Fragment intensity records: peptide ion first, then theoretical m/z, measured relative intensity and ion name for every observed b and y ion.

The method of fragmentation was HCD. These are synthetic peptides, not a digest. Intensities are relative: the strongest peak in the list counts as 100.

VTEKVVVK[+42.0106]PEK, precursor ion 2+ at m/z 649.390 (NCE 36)
    147.113 <80> y1
    201.123 <12> b2
    276.155 <7> y2
    373.208 <100> y3
    458.261 <11> b4
    484.811 <9> y8++
    543.314 <36> y4
    557.329 <19> b5
    599.856 <9> y10++
    642.382 <20> y5
    656.398 <10> b6
    741.451 <41> y6
    755.466 <4> b7
    840.519 <38> y7
    925.572 <3> b8
    968.614 <15> y8
    1097.656 <7> y9

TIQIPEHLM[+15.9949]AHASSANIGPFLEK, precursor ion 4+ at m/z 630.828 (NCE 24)
    147.113 <11> y1
    215.139 <44> b2
    317.184 <11> y5++
    343.198 <17> b3
    345.695 <11> y6++
    573.282 <11> b16+++
    633.361 <28> y5
    689.011 <39> y19+++
    690.382 <56> y6
    721.375 <6> y14++
    726.705 <28> y20+++
    769.391 <100> y21+++
    802.398 <11> b15++
    803.466 <6> y7
    859.420 <67> b16++
    917.509 <6> y8
    1033.012 <39> y19++

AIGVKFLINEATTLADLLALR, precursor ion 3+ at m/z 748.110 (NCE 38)
    175.119 <65> y1
    185.128 <48> b2
    242.150 <22> b3
    341.218 <17> b4
    359.240 <14> y3
    472.324 <15> y4
    543.321 <14> b10++
    585.408 <54> y5
    700.435 <35> y6
    729.466 <23> b7
    771.472 <100> y7
    842.550 <14> b8
    884.556 <39> y8
    956.593 <12> b9
    985.604 <29> y9
    1085.635 <11> b10
    1086.652 <24> y10

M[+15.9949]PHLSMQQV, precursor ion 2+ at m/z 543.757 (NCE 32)
    118.086 <31> y1
    245.095 <4> b2
    246.145 <28> y2
    291.639 <15> b5++
    382.154 <20> b3
    421.188 <42> b7++
    485.218 <6> b8++
    495.238 <29> b4
    582.270 <82> b5
    713.311 <100> b6
    841.370 <80> b7
    969.428 <13> b8

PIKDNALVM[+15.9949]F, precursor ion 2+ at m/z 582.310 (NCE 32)
    166.086 <47> y1
    211.144 <16> b2
    313.122 <100> y2
    339.239 <9> b3
    376.719 <12> b7++
    412.190 <11> y3
    426.253 <11> b8++
    454.266 <9> b4
    525.274 <7> y4
    568.309 <6> b5
    639.346 <31> b6
    752.430 <53> b7
    851.499 <46> b8
    953.476 <12> y8
    998.534 <4> b9

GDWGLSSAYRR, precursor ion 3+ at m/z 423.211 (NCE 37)
    173.056 <10> b2
    175.119 <46> y1
    283.164 <4> y4++
    326.680 <9> y5++
    370.196 <32> y6++
    416.156 <1> b4
    426.738 <21> y7++
    455.249 <100> y8++
    494.283 <3> y3
    548.288 <26> y9++
    652.353 <4> y5
    739.385 <10> y6
    909.490 <2> y8